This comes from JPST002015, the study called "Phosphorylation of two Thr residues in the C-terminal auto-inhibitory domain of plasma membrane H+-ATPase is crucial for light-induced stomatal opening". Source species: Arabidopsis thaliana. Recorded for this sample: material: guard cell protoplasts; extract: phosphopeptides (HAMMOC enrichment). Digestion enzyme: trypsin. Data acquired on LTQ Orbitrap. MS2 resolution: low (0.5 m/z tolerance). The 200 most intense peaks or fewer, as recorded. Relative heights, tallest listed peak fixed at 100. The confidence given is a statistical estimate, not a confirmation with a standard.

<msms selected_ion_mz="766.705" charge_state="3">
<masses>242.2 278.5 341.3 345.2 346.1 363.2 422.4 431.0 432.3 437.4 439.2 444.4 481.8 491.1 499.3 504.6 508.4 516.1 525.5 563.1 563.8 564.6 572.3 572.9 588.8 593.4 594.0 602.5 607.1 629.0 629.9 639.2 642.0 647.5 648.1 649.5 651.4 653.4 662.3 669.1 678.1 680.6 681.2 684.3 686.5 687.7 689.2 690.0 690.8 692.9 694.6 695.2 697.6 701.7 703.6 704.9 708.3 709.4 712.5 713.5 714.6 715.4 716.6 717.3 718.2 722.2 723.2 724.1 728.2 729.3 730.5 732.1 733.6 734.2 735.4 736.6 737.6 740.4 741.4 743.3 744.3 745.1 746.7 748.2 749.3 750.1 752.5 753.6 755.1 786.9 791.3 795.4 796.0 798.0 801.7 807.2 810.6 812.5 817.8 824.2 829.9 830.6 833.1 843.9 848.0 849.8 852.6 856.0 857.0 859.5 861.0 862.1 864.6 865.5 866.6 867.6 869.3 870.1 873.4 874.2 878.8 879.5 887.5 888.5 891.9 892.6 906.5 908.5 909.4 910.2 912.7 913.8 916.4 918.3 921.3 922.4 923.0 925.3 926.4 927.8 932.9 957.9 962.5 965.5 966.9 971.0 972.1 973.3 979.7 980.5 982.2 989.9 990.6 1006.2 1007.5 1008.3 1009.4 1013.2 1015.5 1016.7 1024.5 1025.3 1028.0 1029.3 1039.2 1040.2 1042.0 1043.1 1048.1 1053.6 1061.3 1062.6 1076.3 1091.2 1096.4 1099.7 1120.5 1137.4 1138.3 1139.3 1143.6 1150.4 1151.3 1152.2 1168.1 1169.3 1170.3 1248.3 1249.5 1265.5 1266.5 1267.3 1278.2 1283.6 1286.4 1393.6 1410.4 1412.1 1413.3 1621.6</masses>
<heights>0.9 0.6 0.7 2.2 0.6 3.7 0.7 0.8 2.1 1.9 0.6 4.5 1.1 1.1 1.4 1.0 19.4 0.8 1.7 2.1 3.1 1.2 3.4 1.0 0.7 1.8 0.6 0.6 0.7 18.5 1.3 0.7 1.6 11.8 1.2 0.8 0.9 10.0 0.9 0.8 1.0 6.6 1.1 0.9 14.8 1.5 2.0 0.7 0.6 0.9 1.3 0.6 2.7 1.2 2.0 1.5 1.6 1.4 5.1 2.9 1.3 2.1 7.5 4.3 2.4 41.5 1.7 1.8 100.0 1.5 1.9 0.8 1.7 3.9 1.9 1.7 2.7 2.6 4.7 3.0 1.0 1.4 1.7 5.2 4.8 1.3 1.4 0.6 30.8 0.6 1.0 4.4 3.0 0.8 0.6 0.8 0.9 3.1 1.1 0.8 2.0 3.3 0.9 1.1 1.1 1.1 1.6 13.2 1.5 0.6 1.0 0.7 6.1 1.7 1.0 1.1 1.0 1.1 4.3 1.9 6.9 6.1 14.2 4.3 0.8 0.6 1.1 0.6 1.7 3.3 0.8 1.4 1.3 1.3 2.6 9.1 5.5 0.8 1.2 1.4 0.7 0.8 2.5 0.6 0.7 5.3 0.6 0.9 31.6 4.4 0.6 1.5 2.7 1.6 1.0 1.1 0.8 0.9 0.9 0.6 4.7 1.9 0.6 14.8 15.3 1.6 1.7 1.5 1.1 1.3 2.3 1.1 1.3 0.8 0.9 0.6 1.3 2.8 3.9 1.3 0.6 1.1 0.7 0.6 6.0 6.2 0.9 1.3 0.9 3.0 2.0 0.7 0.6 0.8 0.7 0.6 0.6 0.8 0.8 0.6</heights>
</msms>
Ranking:
1. QLVNSS[Phospho]FADLQKPQTELDGK	80%
2. QLVNS[Phospho]SFADLQKPQTELDGK	15%
The doubt is over which residue is modified.
Observed mass: 2297.093 Da
Matched peaks (best match): y4 = 432.3 | y8(2+) = 444.4 | y9(2+) = 508.4 | y10(2+) = 572.3 | y11(2+) = 629.0 | y17-H2O(3+) = 647.5 | y17(3+) = 653.4 | y12(2+) or y18(3+) = 686.5 | y13(2+) = 722.2 | b13(2+) = 755.1 | y14(2+) = 795.4 | y15-H3PO4(2+) = 829.9 | y16-H3PO4(2+) = 873.4 | y15(2+) = 878.8 | y8 = 887.5 | y8 M+1 = 888.5 | y16(2+) = 922.4 | y17(2+) = 979.7 | b17(2+) = 990.6 | b9-H2O = 1024.5 | b9-H2O M+1 = 1025.3 | y18(2+) = 1029.3 | b18-H2O(2+) = 1039.2 | b11-H2O = 1265.5 | b11-H2O M+1 = 1266.5